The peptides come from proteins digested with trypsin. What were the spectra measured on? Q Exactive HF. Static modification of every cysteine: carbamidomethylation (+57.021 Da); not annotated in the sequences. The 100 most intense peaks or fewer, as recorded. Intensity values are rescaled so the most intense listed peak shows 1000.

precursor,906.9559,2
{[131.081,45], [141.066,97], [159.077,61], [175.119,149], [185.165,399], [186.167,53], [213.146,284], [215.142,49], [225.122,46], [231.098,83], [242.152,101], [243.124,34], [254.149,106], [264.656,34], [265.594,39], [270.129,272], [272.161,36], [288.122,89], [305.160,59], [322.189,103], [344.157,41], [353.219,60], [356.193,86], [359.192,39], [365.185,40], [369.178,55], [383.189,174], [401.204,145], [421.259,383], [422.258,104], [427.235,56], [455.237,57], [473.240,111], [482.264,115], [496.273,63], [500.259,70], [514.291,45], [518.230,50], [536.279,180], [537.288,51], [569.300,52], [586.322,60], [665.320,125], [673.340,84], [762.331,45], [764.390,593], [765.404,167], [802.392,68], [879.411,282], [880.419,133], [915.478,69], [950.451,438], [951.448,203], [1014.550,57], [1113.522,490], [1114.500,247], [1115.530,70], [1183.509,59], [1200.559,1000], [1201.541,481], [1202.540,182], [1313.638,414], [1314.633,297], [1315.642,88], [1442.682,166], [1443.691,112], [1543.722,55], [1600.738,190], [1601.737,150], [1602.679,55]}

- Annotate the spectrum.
  175.119  y1 +R
322.189  y2 +F
421.259  y3 +V
536.279  y4 +D
665.320  y5 +E
764.390  y6 +V
879.411  y7 +D
950.451  y8 +A
1113.522  y9 +Y
1200.559  y10 +S
1313.638  y11 +L
1442.682  y12 +E
1543.722  y13 +T
1600.738  y14 +G
305.160  y2-NH3
1183.509  y10-NH3
353.219  b4-H2O
482.264  b5-H2O
185.165  a2
131.081  internal GT-CO
141.066  internal GT-H2O
159.077  internal GT
231.098  internal TE
254.149  internal LGT-H2O
272.161  internal LGT
401.204  internal LGTE
186.167  a2 isotope
422.258  y3 isotope
880.419  y7 isotope
951.448  y8 isotope
1314.633  y11 isotope
1315.642  y11 2nd isotope
1443.691  y12 isotope
1601.737  y14 isotope

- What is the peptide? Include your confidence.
  1) VLGTELSYADVEDVFR, probability 99%